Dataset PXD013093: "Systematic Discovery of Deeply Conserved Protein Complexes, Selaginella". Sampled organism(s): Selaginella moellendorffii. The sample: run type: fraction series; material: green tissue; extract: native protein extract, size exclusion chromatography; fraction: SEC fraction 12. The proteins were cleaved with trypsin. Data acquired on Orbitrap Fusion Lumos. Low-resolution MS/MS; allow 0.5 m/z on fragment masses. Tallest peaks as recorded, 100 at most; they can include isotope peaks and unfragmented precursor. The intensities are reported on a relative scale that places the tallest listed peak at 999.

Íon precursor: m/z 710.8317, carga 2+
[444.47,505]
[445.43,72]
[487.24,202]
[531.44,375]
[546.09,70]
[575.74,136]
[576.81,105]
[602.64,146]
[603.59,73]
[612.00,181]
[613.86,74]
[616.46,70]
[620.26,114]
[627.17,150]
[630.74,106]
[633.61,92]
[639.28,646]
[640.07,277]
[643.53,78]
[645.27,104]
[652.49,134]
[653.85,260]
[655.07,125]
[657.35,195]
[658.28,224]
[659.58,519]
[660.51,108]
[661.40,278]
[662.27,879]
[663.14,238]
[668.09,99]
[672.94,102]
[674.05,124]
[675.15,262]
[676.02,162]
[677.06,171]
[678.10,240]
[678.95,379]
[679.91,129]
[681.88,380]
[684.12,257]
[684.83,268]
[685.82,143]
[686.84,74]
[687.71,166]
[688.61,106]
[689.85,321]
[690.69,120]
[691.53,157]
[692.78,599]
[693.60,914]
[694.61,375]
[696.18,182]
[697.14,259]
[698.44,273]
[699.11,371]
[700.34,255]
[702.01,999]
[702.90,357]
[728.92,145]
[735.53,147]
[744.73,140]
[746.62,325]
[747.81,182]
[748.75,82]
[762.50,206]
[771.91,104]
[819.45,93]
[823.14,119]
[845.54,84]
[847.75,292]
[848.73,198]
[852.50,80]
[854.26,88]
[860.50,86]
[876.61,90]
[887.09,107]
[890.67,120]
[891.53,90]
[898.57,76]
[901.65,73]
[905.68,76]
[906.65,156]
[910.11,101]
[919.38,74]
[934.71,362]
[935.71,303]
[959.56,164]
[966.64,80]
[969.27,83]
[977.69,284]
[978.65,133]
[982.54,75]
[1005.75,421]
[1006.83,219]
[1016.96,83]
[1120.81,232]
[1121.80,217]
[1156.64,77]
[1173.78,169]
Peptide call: DGGADASTSGASPVTK [99%]
Calculated mass: 1419.6478 Da
Explained intensity: 27%
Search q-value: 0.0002
Measured neutral mass: 1419.649 Da
Residues whose order the peaks leave open: D1-A4, P13-K16
Assigned peaks:
444.47,y4
445.43,y4 isotope
531.44,y5
602.64,y6
603.59,y6 isotope
659.58,y7
660.51,y7 isotope
702.01,precursor-H2O 2+
746.62,y8
747.81,y8 isotope
762.50,b9
819.45,b10
847.75,y9
848.73,y9 isotope
934.71,y10
959.56,b12-H2O
1005.75,y11
1006.83,y11 isotope
1120.81,y12
1156.64,b14-NH3
1173.78,b14 or y13-H2O